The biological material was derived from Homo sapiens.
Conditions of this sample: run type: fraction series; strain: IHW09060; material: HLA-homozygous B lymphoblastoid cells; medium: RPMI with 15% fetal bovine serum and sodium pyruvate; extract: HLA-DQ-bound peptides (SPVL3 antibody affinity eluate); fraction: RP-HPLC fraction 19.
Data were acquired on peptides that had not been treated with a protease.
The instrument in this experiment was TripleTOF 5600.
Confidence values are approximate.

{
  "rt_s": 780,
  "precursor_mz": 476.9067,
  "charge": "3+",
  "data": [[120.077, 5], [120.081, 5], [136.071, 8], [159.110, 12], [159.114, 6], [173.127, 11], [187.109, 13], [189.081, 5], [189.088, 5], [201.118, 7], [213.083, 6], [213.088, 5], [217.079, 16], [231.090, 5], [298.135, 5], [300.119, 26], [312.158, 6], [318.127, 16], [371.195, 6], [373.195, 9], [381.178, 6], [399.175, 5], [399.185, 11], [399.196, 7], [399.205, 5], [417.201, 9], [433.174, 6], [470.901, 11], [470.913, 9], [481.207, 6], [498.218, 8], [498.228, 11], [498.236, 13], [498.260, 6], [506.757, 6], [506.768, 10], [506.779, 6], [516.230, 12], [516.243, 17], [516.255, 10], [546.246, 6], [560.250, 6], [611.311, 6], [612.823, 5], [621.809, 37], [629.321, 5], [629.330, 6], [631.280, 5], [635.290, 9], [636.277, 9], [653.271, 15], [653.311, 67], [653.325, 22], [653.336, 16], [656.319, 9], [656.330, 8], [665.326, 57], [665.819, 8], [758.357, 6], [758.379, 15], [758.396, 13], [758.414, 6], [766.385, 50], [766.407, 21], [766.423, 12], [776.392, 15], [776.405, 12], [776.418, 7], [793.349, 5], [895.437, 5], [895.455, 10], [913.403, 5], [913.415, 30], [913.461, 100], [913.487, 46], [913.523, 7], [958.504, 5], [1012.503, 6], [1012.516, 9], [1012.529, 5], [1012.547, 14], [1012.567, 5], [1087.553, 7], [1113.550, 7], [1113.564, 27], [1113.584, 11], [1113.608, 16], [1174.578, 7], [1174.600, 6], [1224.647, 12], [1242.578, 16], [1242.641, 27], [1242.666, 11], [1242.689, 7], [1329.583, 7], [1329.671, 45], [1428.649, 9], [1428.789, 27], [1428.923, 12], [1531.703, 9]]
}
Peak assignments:
653.31 → y5
766.39 → y6
913.46 → y7
1012.52 → y8
506.77 → y8^2
1113.56 → y9
1242.64 → y10
621.81 → y10^2
1329.67 → y11
665.33 → y11^2
187.11 → b2
417.20 → b4
516.26 → b5
776.42 → b7
635.29 → y5-18
636.28 → y5-17
895.44 → y7-18
612.82 → y10-18^2
656.32 → y11-18^2
298.14 → b3-18
399.19 → b4-18
498.26 → b5-18
758.41 → b7-18
1012.55 → b9-17
506.78 → b9-17^2
159.11 → a2
470.90 → parent-18^3
189.09 → internal SE-28
217.08 → internal SE
300.12 → internal SET-18
318.13 → internal SET
498.24 → internal PRED
120.08 → imm(F)
665.82 → y11^2+i
Top candidate: VSETVFLPREDH
Confidence: 0.99
Alternatives: -
Modified residues: none | Molecular formula: C63H97N17O21 | Error: -4.3 ppm | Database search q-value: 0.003 | Precursor neutral mass: 1427.698 Da | Residues the ladder does not order: P8-H12